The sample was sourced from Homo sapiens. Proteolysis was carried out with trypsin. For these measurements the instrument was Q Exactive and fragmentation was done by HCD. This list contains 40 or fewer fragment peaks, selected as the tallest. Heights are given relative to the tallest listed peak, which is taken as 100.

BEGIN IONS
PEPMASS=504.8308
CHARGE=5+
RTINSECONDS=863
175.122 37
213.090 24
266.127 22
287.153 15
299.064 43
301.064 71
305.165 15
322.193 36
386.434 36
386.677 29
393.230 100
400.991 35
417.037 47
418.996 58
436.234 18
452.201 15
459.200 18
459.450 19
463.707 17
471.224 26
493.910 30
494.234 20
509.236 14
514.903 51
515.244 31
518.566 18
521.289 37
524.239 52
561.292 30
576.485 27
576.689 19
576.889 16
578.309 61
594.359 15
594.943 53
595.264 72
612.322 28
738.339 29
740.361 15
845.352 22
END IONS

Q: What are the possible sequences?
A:
1. HQAVHTADRPHC[Carbamidomethyl]C[Carbamidomethyl]PDC[Carbamidomethyl]GQAFR | 0.99

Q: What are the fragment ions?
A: 393.230 y3; 578.309 y5; 524.239 b13+++; 521.289 y4; 175.122 y1; 322.193 y2; 561.292 y5-NH3; 738.339 y6; 266.127 b2; 436.234 b4; 305.165 y2-NH3; 287.153 b5++

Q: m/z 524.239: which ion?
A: m/z 524.239 is assigned as b13+++, that is, the first 13 residues (HQAVHTADRPHCC), charge 3+.

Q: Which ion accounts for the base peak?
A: Ion y3 is the peak at m/z 393.230: the last 3 residues (AFR), charge 1+.